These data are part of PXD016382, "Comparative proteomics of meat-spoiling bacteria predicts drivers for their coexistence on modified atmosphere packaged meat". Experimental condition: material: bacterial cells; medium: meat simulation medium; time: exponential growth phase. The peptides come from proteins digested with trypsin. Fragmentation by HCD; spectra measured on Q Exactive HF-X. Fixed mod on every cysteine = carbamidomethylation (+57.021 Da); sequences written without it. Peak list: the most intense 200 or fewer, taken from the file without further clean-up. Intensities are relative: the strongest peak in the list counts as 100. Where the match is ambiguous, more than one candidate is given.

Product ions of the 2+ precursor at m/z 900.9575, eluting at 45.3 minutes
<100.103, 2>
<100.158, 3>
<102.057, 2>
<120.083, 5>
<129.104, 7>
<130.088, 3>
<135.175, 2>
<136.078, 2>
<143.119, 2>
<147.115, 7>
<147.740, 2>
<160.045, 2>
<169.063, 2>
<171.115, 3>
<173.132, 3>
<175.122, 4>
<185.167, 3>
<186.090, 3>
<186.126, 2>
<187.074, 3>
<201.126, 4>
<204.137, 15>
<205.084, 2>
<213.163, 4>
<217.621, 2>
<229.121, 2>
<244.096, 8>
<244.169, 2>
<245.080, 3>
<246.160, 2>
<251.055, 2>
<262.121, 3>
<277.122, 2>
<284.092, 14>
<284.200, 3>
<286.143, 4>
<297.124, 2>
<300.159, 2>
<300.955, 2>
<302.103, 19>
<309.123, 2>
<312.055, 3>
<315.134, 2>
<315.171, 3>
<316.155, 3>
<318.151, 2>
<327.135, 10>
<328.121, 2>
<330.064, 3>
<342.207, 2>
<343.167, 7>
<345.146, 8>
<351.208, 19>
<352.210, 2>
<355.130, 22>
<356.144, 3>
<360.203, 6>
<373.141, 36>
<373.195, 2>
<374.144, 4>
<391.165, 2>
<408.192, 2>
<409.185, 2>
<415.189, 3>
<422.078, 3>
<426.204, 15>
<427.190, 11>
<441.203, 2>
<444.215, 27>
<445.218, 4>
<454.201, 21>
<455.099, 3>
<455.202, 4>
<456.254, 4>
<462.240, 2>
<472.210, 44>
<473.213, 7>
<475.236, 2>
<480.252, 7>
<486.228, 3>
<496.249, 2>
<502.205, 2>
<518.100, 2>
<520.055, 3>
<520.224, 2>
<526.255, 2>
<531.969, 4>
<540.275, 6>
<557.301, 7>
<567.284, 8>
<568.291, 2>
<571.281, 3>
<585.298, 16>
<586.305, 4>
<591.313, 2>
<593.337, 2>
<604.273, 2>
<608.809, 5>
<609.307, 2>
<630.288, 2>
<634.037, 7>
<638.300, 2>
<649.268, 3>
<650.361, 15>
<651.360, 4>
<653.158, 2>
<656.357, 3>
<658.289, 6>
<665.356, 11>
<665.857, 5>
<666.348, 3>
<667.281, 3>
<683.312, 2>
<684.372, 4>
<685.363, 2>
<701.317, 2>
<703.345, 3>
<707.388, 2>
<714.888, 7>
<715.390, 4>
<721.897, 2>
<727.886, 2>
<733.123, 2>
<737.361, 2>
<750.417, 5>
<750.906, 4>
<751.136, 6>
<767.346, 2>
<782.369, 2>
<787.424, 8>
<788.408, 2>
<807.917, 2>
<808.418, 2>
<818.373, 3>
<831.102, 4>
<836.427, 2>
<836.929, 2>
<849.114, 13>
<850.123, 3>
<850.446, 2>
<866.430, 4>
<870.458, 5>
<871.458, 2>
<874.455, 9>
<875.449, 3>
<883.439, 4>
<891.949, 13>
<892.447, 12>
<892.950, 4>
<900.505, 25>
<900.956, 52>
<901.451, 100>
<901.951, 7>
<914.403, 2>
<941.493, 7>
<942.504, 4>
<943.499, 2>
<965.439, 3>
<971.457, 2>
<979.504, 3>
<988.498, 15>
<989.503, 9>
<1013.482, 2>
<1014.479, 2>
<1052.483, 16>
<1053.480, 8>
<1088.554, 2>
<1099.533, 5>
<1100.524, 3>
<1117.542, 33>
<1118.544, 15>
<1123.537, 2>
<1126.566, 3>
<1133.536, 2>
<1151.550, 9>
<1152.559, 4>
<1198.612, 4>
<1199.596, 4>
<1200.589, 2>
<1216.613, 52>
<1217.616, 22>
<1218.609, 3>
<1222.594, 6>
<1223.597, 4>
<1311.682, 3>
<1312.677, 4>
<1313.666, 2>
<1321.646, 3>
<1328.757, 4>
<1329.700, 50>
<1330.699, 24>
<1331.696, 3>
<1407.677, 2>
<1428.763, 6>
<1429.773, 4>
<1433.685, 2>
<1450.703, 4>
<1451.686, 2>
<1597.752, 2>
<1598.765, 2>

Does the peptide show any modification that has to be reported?
None to report.

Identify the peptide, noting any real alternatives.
{"EGDAVIVENSHGLEFGK": "very high"}

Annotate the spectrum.
102.057 a1, 120.083 imm. F, 129.104 y1-18, 130.088 y1-17, 143.119 int AV-28, 147.115 y1, 169.063 b2-18, 171.115 int AV, 185.167 int VI-28, 186.126 y2-18, 187.074 b2, 201.126 int VE-28, 204.137 y2, 213.163 int VI, 229.121 int VE, 244.096 int EN, 277.122 int EF, 284.092 b3-18, 284.200 int AVI, 286.143 int DAV, 300.159 int GLE, 302.103 b3, 342.207 int IVE, 343.167 int VEN, 345.146 a4, 351.208 y3, 352.210 y3+i, 355.130 b4-18, 373.141 b4, 374.144 b4+i, 444.215 a5, 445.218 a5+i, 454.201 b5-18, 455.202 b5-18+i, 456.254 int IVEN, 462.240 y4-18, 472.210 b5, 473.213 b5+i, 480.252 y4, 557.301 a6, 567.284 b6-18, 568.291 b6-18+i, 585.298 b6, 586.305 b6+i, 593.337 y5, 608.809 y11^2, 609.307 y11^2+i, 650.361 y6, 651.360 y6+i, 665.356 y12^2, 665.857 y12^2+i, 684.372 b7, 714.888 y13^2, 715.390 y13^2+i, 787.424 y7, 807.917 y15^2, 808.418 y15^2+i, 836.427 y16^2, 836.929 y16^2+i, 874.455 y8, 891.949 prec-18^2, 892.447 prec-18^2+i, 892.950 prec-18^2+2i, 900.956 prec^2, 901.451 prec^2+i, 901.951 prec^2+2i, 988.498 y9, 989.503 y9+i, 1099.533 y10-18, 1117.542 y10, 1118.544 y10+i, 1133.536 b11-18, 1151.550 b11, 1152.559 b11+i, 1198.612 y11-18, 1199.596 y11-17, 1200.589 y11-17+i, 1216.613 y11, 1217.616 y11+i, 1218.609 y11+2i, 1311.682 y12-18, 1312.677 y12-17, 1321.646 b13, 1329.700 y12, 1330.699 y12+i, 1331.696 y12+2i, 1428.763 y13, 1429.773 y13+i, 1433.685 b14-17, 1450.703 b14

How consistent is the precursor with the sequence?
The computed m/z is 900.9418; the error is therefore +17.5 ppm.